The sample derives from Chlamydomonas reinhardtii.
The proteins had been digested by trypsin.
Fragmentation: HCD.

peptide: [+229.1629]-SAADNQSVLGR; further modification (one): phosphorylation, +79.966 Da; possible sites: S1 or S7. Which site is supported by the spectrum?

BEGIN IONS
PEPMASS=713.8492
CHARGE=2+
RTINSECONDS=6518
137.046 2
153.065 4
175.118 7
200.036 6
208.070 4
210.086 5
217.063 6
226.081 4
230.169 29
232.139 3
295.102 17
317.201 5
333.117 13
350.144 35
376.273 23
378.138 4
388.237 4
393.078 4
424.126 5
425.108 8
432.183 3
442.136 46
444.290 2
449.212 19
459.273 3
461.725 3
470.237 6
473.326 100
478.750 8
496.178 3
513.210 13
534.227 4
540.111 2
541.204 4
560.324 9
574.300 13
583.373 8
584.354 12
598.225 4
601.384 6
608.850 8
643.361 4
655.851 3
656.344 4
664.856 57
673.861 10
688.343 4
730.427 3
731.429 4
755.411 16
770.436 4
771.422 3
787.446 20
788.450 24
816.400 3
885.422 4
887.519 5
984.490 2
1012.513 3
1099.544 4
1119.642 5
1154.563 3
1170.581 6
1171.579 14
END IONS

[+229.1629]-SAADNQS[+79.9663]VLGR, with S7 as the site. There is a fit between b(1) at 317.201, b(4) at 574.300 and b(5) at 688.343 and S7, and none between b(1) at 317.201, b(4) at 574.300 and b(5) at 688.343 and S1.

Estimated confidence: 99%
What each peak is:
* 664.856 = precursor-H3PO4++
* 230.169 = tag ion
* 755.411 = y(7)-H3PO4
* 574.300 = b(4)
* 175.118 = y(1)
* 317.201 = b(1)
* 885.422 = b(7)-H3PO4
* 688.343 = b(5)
* 388.237 = b(2)
* 459.273 = b(3)
* 1012.513 = y(10)-H3PO4
* 232.139 = y(2)
* 816.400 = b(6)
* 444.290 = y(4)
* 984.490 = b(8)-H3PO4